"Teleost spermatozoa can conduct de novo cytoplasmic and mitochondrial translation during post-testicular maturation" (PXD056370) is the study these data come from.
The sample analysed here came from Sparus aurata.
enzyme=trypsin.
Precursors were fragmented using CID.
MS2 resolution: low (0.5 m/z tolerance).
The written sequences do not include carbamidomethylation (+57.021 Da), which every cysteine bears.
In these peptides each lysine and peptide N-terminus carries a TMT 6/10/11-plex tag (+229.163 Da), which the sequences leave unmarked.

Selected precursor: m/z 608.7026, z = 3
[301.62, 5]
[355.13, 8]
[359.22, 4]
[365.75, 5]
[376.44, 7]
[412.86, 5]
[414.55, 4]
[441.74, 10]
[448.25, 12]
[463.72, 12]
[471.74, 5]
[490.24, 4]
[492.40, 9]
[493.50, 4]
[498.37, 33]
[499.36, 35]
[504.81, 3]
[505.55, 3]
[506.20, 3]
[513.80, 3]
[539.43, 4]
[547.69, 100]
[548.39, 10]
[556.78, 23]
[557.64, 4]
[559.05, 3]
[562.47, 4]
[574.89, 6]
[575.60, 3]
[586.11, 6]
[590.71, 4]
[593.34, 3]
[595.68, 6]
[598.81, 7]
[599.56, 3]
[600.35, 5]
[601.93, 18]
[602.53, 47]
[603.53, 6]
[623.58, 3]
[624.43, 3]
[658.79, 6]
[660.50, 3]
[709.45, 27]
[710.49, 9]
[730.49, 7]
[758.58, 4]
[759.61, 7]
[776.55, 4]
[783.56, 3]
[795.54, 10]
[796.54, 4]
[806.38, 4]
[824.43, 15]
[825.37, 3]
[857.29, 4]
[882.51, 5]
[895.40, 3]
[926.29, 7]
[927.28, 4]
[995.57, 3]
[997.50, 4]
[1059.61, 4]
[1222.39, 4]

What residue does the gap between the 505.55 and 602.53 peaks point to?
For a gap of 96.98, the match is proline (P), with residue mass 97.05.

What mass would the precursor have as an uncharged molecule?
Applying (m/z − 1.00728) × 3 yields 1823.086 Da.

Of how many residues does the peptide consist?
13 residues long.

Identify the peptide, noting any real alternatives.
ASPGQIVIVQPEK (prob. 0.99)

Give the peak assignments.
m/z 376.44: y1+
m/z 441.74: b7++
m/z 463.72: y6-NH3++
m/z 498.37: b8++
m/z 505.55: y2+
m/z 547.69: b9++
m/z 602.53: y3+
m/z 603.53: y3+ iso1
m/z 660.50: b11++
m/z 730.49: y4+
m/z 783.56: b6+
m/z 882.51: b7+
m/z 995.57: b8+

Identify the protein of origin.
Protein disulfide-isomerase A4 (PDIA4, A0A671WKI0), residues 345 to 357.

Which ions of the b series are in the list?
b6, b7, b8, b9 and b11.

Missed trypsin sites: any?
Zero missed sites.

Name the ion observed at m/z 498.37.
Peak m/z 498.37 -> b8++: the first 8 residues (ASPGQIVI), charge 2+.